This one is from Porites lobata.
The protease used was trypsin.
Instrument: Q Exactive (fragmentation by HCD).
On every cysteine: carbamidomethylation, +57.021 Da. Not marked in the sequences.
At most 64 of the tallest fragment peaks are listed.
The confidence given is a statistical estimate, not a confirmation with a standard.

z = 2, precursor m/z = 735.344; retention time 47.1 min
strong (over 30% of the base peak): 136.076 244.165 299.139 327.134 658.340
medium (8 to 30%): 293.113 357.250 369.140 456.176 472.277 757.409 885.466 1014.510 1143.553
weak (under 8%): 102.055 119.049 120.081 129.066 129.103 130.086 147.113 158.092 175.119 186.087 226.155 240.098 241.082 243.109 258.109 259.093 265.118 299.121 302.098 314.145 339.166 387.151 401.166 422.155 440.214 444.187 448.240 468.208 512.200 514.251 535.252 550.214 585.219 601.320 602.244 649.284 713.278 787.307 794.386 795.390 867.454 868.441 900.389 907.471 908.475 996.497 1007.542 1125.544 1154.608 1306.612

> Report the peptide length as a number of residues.
Peptide length = 12 residues.

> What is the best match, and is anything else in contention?
YYEEQVGEDLPK
Confidence: very high, 99%

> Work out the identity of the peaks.
- imm. E, 102.055
- y1-H2O, 129.103
- y1-NH3, 130.086
- imm. Y, 136.076
- y1, 147.113
- y2-H2O, 226.155
- int. EQ-H2O, 240.098
- int. EE-H2O, 241.082
- y2, 244.165
- int. EQ, 258.109
- int. EE, 259.093
- int. YE-CO, 265.118
- int. YE, 293.113
- a2, 299.139
- int. GED, 302.098
- b2, 327.134
- y3, 357.250
- int. EEQ-H2O, 369.140
- int. EEQ, 387.151
- int. VGED, 401.166
- int. YEE, 422.155
- b3, 456.176
- y4, 472.277
- int. YEEQ, 550.214
- b4, 585.219
- y5, 601.320
- y6, 658.340
- b5, 713.278
- y7, 757.409
- y8-H2O, 867.454
- y8-NH3, 868.441
- y8, 885.466
- y9-H2O, 996.497
- y9, 1014.510
- y10-H2O, 1125.544
- y10, 1143.553
- y11, 1306.612

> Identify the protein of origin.
phosphoenolpyruvate carboxykinase (GTP) (PLOB_00004381, A0ABN8QBF0), residues 599 to 610.